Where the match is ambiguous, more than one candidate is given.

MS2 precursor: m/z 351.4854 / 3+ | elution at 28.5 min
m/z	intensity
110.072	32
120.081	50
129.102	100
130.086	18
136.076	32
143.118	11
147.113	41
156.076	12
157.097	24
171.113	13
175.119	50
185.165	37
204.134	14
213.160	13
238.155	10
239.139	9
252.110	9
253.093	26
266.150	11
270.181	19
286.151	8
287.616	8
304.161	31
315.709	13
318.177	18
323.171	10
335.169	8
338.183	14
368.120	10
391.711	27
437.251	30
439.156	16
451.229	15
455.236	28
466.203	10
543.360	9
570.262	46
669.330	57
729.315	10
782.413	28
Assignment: ADHDYFER (0.99)
Molecular formula: C46H61N13O16
Monoisotopic mass: 1051.4359 Da
Intensity explained: 28%
Protein: PLAT domain-containing protein (AXG93_163s1410, A0A176VC70)
Location: 73-80
Protein's organism: Marchantia polymorpha
Cleavage: one end was not made by the enzyme
Order not shown by the fragments: A1-H3
Peak labels:
110.072	32	imm H
120.081	50	imm F
129.102	100	unassigned
130.086	18	unassigned
136.076	32	imm Y
143.118	11	unassigned
147.113	41	unassigned
156.076	12	unassigned
157.097	24	unassigned
171.113	13	unassigned
175.119	50	y1
185.165	37	unassigned
204.134	14	unassigned
213.160	13	unassigned
238.155	10	unassigned
239.139	9	unassigned
252.110	9	unassigned
253.093	26	unassigned
266.150	11	unassigned
270.181	19	unassigned
286.151	8	y2-H2O
287.616	8	unassigned
304.161	31	y2
315.709	13	unassigned
318.177	18	unassigned
323.171	10	unassigned
335.169	8	unassigned
338.183	14	unassigned
368.120	10	int. DHD
391.711	27	unassigned
437.251	30	unassigned
439.156	16	b4
451.229	15	y3
455.236	28	unassigned
466.203	10	unassigned
543.360	9	unassigned
570.262	46	unassigned
669.330	57	unassigned
729.315	10	y5
782.413	28	unassigned

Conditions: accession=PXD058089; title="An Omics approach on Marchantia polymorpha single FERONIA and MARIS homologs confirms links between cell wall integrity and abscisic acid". Organism of origin: Marchantia polymorpha. The digestion used trypsin. Acquired on Q Exactive Plus with HCD.